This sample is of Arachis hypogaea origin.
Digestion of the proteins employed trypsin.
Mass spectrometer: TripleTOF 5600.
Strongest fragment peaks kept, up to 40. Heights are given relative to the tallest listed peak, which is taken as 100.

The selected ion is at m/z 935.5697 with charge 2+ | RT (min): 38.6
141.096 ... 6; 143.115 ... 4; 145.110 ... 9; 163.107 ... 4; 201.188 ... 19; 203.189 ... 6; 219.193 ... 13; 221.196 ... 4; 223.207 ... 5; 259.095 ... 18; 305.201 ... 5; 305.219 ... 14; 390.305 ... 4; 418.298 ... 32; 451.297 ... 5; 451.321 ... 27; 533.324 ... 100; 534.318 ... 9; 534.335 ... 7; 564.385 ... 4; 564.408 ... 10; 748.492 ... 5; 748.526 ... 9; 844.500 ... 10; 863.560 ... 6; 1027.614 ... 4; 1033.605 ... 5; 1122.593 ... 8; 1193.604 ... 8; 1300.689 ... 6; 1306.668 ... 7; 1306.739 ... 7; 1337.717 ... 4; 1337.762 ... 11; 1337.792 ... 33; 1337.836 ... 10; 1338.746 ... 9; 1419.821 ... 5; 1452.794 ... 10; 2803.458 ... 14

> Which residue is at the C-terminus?
The residue is lysine (K).

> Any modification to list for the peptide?
Reportable modification: yes; an iTRAQ 8-plex tag on the N-terminus and an iTRAQ 8-plex tag on K11.

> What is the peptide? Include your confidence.
(itraq8)-LDPTIYDALIK(itraq8)
Confidence: 99%

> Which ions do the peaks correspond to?
390.305 -> a1, 418.298 -> b1, 451.321 -> y1, 533.324 -> b2, 564.408 -> y2, 748.526 -> y4, 844.500 -> b5, 863.560 -> y5, 1122.593 -> b7, 1306.739 -> b9, 1337.792 -> y9, 1419.821 -> b10

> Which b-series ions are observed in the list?
b1, b2, b5, b7, b9 and b10.

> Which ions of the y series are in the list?
y1, y2, y4, y5 and y9.

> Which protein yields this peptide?
RuvB-like helicase (Ahy_B09g094897, A0A444XCD3), residues 215 to 225; it is shared, with other genes numbering 2.

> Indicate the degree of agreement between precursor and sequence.
Theoretical m/z = 935.5609, thus error = +9.4 ppm.